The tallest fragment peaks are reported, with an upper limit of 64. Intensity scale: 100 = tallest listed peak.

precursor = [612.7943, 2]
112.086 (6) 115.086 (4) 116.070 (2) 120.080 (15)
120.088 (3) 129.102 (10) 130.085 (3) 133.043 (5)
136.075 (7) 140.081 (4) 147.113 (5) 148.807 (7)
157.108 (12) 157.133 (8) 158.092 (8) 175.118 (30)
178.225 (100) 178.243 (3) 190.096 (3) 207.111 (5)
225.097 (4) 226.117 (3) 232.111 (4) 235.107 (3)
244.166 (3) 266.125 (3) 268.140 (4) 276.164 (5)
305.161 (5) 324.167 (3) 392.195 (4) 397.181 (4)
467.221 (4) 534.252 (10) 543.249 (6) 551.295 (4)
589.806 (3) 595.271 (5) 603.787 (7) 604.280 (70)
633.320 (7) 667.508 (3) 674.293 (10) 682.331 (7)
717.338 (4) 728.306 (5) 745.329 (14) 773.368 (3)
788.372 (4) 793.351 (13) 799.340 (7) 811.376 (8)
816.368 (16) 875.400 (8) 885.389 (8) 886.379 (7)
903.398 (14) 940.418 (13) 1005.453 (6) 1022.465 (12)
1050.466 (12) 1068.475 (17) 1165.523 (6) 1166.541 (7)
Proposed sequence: RQEEMAASFR
Estimated confidence: 99%
Modifications: none | Molecular formula: C50H81N17O17S | Monoisotopic mass: 1223.5717 Da | Precursor error: +1.9 ppm | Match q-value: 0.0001 | Measured neutral mass: 1223.574 Da | Residues whose order the peaks leave open: none
Peak identities:
112.086 → imm(R-NH3)
120.080 → imm(F)
157.108 → y1-H2O
158.092 → y1-NH3
175.118 → y1
207.111 → internal SF-CO
235.107 → internal SF
268.140 → b2-NH3
305.161 → y2-NH3
392.195 → y3-NH3
397.181 → b3-NH3
543.249 → b4
551.295 → y5
603.787 → precursor-H2O^2+
604.280 → precursor-NH3^2+
674.293 → b5
682.331 → y6
717.338 → a6
728.306 → b6-NH3
745.329 → b6
788.372 → a7
799.340 → b7-NH3
811.376 → y7
816.368 → b7
875.400 → a8
885.389 → b8-H2O
886.379 → b8-NH3
903.398 → b8
940.418 → y8
1022.465 → a9
1050.466 → b9
1068.475 → y9

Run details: The sample was obtained from Arabidopsis thaliana. The sample: strain: Col-0; method: IP-MS, 140 min gradient, Orbitrap. Protease: trypsin. Fragmentation = HCD.